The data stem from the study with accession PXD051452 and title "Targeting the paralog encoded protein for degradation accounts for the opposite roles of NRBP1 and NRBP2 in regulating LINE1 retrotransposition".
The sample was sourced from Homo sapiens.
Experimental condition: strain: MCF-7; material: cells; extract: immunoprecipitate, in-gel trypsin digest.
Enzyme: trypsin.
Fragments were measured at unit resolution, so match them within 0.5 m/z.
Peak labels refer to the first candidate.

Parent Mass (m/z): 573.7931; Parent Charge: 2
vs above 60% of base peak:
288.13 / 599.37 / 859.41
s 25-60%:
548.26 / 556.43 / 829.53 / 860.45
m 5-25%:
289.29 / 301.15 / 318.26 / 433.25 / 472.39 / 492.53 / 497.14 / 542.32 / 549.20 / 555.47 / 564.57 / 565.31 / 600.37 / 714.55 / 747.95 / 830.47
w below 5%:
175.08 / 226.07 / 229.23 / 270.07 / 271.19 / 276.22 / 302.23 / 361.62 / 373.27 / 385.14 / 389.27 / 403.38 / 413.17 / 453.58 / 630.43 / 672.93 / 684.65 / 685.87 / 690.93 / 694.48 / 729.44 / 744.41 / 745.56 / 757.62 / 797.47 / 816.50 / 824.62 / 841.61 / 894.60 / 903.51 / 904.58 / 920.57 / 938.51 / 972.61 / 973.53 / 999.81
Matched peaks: y1 +R (175.08); y2 +L (288.13); y3 +D (403.38); y5 +PV (599.37); y6 +D (714.55); y7 +D (829.53); b2 +[Delta:H(2)C(2)]-YK (318.26); b3 +D (433.25); b4 +D (548.26); b6 +PV (744.41); b7 +D (859.41); b8 +L (972.61); y2-17 (271.19); b2-17 (301.15); precursor-18(2+) (564.57); b4 M+1 (549.20); y5 M+1 (600.37); y7 M+1 (830.47); b7 M+1 (860.45)
Peptide candidates:
#1 [Delta:H(2)C(2)]-YKDDPVDLR | 80%
Measured neutral mass: 1145.572 Da